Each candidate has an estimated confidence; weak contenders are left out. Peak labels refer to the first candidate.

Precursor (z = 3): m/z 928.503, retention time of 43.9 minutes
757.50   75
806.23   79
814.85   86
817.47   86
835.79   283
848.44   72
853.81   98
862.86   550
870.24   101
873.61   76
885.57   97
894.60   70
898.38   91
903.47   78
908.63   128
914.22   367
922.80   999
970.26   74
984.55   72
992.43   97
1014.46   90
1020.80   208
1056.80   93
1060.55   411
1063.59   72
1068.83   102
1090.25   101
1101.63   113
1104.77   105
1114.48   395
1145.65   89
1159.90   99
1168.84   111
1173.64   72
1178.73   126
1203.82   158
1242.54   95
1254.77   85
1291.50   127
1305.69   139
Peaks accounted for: y8+ = 873.61, y11+ +PGS = 1114.48, y15++ = 806.23, y16++ +L = 862.86, y19++ +GSD = 992.43, y20++ +G = 1020.80, b11+ = 1060.55, b12+ +L = 1173.64, b15++ +KIV = 757.50, b16++ +R = 835.79, b22++ = 1068.83, b24++ +VT = 1168.84, precursor-H2O+++ = 922.80
Interpretation: GVTTTQRGGSDLKIVRPGSPAGVTC[Carbamidomethyl]IR - 0.90
Modified residues: carbamidomethylation on C25
Explained intensity: 54%
Backbone bonds with an ion: 9 of 26
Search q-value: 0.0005
From protein: Fibrinogen alpha chain (FGA, A0A6J0SKZ0)
Location: 304-330
Organism: Pogona vitticeps
Residues the ladder does not order: G1-R7, G9-D11, K13-V15, P17-S19, P20-G22, V23-T24, C25-R27

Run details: Source organism: Pogona vitticeps. The protease used was trypsin. Instrument | Orbitrap Fusion Lumos. Low-resolution MS/MS; allow 0.5 m/z on fragment masses.